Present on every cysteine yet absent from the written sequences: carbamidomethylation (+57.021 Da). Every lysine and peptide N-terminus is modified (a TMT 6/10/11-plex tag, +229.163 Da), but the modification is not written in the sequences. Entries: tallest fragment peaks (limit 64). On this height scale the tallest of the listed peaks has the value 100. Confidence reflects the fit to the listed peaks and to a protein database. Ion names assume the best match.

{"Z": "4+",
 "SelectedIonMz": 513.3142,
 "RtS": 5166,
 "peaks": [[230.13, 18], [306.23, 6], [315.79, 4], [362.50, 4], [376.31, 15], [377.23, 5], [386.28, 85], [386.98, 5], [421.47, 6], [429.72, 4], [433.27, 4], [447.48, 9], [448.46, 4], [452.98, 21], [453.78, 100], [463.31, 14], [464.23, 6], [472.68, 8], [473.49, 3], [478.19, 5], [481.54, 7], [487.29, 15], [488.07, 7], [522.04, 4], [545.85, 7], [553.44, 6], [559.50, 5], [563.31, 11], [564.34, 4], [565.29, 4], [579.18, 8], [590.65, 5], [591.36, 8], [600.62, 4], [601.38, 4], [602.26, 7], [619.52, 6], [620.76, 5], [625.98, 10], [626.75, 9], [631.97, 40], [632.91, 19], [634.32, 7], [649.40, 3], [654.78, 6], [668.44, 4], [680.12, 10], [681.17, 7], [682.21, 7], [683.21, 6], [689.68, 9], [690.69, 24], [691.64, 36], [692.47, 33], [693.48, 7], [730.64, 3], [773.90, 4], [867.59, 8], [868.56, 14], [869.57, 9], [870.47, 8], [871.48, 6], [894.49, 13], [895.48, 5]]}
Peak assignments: 376.31 (y1+ +K); 591.36 (y3+ +SQ); 894.49 (y6+ +SDT); 680.12 (b6++); 453.78 (b6+++); 730.64 (b7++ +T); 559.50 (a1+); 487.29 (y2-NH3+ or b7+++); 377.23 (y1+ iso1); 895.48 (y6+ iso1)
Candidate: KKPDSDTSQK
ID confidence: 0.99
Mods: only the fixed ones
Theoretical neutral mass: 2049.2241 Da
Explained intensity: 24%
Cleavages seen: 4 of 9
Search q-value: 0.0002
Neutral mass: 2049.228 Da
Order not shown by the fragments: K1-D4, S5-D6, S8-Q9

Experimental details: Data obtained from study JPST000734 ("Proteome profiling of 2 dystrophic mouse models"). Organism: Mus musculus. Conditions of this sample: strain: C57BL/6 background; material: tibialis anterior muscle; health: mixed: healthy and Duchenne muscular dystrophy models; time: 80 weeks of age; multiplexed genotypes: wild type, mdx, mdx52 (3 mice each). The digesting enzyme was trypsin. Fragmentation was carried out by CID, with Q Exactive as the instrument. MS2 resolution: low (0.5 m/z tolerance).